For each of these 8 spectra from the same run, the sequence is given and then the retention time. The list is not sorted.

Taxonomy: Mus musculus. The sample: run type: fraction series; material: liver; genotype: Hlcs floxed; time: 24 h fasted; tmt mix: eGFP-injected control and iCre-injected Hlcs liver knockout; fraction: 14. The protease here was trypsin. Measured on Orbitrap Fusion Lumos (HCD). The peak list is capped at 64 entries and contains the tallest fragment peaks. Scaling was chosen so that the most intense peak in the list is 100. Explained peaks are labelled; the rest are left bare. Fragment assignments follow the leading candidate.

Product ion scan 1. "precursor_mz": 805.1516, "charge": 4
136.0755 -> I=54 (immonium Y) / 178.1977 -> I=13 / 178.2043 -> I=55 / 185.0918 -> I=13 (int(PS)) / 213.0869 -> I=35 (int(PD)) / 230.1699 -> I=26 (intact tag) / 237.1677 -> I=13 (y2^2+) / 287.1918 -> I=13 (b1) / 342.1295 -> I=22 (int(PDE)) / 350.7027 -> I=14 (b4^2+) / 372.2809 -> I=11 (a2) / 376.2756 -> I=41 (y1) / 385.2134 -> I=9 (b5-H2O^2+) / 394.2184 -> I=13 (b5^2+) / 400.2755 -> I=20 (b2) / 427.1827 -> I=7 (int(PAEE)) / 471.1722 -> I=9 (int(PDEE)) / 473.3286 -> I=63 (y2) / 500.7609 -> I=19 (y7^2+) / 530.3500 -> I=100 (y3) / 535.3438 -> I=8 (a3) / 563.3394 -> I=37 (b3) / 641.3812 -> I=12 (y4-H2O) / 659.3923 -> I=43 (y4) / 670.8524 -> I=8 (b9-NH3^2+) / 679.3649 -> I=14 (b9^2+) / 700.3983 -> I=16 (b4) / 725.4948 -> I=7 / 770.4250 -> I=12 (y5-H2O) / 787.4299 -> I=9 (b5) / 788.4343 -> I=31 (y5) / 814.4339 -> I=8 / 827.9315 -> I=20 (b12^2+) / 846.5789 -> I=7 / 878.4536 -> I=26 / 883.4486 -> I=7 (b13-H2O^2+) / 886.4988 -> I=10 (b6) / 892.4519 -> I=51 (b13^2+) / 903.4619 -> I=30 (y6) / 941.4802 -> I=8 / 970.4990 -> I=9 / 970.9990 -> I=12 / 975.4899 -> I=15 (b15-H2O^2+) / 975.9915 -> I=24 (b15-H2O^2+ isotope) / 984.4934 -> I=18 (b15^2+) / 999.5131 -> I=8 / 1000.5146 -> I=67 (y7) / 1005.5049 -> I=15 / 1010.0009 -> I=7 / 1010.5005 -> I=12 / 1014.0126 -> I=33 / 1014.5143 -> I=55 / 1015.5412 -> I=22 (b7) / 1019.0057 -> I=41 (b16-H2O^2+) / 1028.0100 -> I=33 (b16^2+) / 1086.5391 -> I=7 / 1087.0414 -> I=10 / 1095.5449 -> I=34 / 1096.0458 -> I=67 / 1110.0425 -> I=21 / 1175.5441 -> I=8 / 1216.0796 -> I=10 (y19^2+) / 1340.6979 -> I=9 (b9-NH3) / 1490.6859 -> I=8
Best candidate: (tmt)-GLYHSVEWRPAEEPSSYPDEEGPK(tmt) - 0.99
Elution time: 55.6 minutes

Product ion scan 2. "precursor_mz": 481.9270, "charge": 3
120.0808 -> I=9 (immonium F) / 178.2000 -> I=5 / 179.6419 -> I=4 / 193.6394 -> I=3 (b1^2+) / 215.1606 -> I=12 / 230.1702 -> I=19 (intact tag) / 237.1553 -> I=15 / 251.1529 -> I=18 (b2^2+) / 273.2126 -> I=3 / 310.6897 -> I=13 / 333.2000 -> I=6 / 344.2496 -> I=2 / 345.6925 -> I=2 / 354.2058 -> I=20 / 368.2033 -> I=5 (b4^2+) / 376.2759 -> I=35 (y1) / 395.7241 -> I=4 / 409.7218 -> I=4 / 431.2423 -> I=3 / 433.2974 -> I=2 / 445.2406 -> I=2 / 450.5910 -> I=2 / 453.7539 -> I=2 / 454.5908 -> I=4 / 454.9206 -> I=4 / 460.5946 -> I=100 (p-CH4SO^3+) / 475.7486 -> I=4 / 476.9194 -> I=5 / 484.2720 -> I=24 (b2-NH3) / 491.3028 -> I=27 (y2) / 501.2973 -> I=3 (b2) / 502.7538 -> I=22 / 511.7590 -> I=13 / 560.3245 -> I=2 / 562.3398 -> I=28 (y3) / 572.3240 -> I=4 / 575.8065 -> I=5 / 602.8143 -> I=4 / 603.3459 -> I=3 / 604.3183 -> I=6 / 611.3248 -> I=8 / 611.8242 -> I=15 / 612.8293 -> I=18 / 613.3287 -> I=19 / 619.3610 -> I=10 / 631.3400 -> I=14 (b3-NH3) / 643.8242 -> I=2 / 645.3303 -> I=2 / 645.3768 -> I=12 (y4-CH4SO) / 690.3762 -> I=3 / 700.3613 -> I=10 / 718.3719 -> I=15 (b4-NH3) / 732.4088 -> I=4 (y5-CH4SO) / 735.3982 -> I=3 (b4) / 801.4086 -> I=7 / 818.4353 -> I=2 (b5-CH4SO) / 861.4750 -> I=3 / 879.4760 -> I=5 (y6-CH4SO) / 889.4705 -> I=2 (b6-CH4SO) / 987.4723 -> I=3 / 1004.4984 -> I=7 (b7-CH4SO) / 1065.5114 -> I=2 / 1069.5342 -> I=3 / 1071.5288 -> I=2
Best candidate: (tmt)-RDFSM(ox)ADK(tmt) - 0.99
Elution time: 29.8 minutes

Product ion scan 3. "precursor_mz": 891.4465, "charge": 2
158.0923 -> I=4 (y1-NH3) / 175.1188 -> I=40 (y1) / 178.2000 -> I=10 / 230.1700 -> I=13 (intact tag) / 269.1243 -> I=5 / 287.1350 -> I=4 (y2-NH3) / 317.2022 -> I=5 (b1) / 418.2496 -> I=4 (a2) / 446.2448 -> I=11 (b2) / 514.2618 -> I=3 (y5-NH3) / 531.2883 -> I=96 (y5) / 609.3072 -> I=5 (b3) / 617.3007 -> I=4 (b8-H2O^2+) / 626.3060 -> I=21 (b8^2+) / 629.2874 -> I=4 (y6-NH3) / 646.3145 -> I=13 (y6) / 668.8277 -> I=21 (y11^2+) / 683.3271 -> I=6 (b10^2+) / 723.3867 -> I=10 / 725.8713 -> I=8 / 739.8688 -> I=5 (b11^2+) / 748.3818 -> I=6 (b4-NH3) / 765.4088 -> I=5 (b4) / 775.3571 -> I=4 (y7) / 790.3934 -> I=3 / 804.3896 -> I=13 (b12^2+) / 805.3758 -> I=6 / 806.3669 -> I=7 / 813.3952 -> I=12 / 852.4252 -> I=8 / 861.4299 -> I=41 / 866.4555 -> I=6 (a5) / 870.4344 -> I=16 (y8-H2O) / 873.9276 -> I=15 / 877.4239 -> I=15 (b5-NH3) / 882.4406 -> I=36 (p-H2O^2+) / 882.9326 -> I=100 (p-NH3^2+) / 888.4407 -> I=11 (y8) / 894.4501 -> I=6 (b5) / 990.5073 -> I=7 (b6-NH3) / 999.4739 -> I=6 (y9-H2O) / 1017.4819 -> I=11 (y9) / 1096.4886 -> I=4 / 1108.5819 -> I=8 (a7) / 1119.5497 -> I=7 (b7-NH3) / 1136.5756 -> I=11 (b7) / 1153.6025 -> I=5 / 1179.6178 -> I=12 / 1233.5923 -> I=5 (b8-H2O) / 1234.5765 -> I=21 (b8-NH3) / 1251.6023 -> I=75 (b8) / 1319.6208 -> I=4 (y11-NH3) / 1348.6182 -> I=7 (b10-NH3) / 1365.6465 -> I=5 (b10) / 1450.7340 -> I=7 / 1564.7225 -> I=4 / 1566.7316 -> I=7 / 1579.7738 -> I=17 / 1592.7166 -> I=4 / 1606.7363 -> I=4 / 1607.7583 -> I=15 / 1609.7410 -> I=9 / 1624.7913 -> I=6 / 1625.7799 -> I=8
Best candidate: (tmt)-SEYRELEDGGLER - 0.99
Elution time: 43.7 minutes

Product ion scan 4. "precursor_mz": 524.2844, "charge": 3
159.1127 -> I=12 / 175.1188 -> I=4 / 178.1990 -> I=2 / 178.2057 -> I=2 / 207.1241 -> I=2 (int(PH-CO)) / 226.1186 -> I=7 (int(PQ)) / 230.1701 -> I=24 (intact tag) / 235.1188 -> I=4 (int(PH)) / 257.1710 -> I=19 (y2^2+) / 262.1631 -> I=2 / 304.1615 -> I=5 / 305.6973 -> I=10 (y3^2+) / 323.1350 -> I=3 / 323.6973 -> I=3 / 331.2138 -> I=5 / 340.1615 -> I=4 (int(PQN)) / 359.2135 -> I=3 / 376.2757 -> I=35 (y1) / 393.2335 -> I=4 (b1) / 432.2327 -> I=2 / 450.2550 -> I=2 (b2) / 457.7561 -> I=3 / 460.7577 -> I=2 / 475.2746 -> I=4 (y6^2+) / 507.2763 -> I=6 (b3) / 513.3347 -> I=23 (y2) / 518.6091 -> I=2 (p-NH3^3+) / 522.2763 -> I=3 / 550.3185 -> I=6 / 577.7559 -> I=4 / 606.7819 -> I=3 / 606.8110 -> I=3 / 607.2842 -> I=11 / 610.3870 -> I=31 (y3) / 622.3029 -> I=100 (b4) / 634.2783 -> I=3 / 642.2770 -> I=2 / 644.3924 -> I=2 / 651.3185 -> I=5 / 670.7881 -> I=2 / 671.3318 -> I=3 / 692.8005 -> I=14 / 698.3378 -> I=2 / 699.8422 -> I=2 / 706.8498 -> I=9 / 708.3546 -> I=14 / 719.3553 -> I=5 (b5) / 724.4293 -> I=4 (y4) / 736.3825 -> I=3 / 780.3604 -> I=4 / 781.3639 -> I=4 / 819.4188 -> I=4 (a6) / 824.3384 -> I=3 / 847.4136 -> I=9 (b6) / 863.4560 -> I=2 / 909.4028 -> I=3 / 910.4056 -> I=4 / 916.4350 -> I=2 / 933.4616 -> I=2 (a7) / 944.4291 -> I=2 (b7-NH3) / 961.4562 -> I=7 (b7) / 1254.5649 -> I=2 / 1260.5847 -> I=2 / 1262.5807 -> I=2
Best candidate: (tmt)-YGGDPQNPHK(tmt) - 0.99
Elution time: 26.3 minutes

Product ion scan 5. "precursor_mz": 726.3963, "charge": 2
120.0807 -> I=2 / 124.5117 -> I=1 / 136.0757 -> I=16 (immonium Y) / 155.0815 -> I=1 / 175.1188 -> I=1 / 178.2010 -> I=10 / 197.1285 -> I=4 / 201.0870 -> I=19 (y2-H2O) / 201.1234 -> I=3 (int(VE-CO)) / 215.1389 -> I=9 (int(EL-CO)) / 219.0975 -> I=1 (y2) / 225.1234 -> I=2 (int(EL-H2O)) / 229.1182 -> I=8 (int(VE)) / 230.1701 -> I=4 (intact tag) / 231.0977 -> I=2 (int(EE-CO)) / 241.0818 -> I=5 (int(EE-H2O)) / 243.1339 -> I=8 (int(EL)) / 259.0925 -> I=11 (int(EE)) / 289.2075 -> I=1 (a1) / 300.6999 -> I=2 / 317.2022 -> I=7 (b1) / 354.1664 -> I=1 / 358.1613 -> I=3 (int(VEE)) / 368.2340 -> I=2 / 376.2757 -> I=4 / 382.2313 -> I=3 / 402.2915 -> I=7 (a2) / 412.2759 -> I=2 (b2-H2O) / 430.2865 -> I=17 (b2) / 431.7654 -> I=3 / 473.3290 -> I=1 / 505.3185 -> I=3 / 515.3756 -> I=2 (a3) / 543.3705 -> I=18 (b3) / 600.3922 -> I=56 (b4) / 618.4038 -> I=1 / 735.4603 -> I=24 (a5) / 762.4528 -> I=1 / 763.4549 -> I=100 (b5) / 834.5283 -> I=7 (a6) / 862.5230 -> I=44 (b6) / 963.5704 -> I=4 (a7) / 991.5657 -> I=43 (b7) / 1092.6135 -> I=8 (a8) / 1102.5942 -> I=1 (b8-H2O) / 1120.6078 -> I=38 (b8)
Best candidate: (tmt)-SIIGYVEELEA - 0.99
Elution time: 78.3 minutes

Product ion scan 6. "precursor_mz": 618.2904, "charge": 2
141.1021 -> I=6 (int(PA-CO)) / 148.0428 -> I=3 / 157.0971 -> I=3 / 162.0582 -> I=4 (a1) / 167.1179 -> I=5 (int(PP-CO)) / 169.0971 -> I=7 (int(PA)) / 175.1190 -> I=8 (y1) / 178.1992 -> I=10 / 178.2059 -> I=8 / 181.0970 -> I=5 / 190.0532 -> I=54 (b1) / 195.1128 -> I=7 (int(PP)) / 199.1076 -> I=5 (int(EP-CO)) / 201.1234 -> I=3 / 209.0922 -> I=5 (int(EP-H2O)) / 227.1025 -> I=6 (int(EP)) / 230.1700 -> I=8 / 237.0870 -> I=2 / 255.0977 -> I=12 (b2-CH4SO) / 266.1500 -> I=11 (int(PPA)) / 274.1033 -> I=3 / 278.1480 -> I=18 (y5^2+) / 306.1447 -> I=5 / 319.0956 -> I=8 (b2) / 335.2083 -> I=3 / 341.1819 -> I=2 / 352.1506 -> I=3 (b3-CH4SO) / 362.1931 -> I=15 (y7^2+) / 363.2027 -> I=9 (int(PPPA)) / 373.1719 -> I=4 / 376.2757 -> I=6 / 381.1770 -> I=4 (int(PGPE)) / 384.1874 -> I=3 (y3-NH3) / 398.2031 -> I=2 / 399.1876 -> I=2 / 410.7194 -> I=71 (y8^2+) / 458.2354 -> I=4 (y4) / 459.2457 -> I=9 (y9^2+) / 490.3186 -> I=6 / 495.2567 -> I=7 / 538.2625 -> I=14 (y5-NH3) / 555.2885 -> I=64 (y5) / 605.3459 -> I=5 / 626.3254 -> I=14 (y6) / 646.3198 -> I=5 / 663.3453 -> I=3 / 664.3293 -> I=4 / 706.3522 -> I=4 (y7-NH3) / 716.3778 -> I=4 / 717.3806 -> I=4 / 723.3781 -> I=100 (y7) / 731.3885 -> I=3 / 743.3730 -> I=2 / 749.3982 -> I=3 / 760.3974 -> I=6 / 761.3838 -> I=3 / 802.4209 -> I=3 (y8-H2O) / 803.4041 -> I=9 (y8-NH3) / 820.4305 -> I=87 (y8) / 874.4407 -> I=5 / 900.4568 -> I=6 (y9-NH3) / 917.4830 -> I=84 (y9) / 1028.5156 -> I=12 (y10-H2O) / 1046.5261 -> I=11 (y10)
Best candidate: (ac)-M(ox)EPPPAPGPER - 0.99
Elution time: 25.9 minutes

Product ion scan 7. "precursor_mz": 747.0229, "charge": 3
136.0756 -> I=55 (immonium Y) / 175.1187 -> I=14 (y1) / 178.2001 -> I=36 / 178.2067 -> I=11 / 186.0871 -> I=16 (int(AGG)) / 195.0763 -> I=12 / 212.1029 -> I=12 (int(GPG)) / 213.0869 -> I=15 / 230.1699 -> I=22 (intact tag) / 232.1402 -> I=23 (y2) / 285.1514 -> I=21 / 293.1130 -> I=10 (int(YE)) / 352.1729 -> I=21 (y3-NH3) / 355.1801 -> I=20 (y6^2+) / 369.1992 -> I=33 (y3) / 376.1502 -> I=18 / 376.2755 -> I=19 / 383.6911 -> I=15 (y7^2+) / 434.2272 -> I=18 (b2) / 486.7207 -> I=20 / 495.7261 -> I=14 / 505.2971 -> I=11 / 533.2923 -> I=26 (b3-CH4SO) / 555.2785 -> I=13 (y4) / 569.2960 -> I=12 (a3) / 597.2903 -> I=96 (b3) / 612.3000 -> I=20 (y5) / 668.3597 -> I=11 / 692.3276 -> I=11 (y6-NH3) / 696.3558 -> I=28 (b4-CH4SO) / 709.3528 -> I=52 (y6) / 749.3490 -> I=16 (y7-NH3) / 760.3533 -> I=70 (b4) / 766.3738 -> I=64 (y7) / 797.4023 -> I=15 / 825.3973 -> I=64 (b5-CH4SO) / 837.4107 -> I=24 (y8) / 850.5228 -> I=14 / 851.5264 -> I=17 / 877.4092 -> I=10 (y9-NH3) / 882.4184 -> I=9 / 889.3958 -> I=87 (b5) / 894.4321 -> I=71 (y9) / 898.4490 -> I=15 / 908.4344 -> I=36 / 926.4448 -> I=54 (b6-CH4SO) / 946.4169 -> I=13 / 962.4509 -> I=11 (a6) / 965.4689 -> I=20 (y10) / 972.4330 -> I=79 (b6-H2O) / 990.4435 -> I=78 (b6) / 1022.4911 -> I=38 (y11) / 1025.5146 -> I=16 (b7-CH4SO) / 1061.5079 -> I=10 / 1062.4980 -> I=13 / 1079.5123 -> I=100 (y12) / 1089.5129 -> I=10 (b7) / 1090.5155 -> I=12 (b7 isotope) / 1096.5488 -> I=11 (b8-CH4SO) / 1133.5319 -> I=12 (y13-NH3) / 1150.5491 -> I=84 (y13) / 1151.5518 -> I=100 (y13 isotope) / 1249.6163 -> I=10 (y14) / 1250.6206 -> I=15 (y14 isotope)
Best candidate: (tmt)-M(ox)GYYETVAGGAGAGPGWHGR - 0.99
Elution time: 49.0 minutes

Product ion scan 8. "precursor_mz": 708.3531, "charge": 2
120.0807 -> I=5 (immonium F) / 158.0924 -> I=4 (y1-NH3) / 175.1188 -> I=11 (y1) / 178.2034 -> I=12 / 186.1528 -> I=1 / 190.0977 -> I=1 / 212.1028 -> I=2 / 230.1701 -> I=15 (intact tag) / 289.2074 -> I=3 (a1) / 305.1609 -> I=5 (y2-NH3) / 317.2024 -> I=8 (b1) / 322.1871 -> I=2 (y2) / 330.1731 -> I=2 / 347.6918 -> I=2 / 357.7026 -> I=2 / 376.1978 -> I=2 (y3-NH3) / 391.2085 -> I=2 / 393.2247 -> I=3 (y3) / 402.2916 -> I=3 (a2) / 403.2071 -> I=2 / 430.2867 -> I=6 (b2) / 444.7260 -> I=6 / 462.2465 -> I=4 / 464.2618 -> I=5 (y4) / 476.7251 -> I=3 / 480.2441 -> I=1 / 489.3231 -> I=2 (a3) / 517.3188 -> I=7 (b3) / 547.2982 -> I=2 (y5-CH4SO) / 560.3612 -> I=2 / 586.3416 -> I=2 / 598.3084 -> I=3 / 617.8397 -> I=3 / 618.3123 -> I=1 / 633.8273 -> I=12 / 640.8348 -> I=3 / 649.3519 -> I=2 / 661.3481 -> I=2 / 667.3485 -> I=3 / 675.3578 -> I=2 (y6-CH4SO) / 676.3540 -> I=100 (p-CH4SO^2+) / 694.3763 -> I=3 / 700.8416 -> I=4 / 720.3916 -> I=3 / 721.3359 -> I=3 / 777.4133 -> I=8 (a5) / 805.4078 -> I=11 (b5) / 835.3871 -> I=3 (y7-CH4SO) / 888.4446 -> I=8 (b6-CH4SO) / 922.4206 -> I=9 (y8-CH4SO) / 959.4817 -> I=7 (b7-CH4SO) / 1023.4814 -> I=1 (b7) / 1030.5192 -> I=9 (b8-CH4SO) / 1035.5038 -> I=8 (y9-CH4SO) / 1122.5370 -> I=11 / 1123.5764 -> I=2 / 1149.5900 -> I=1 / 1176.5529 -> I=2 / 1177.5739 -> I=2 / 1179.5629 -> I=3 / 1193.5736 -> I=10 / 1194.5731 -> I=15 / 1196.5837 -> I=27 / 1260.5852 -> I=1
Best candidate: (tmt)-SLSC(cam)QM(ox)AAFR - 0.99
Elution time: 38.3 minutes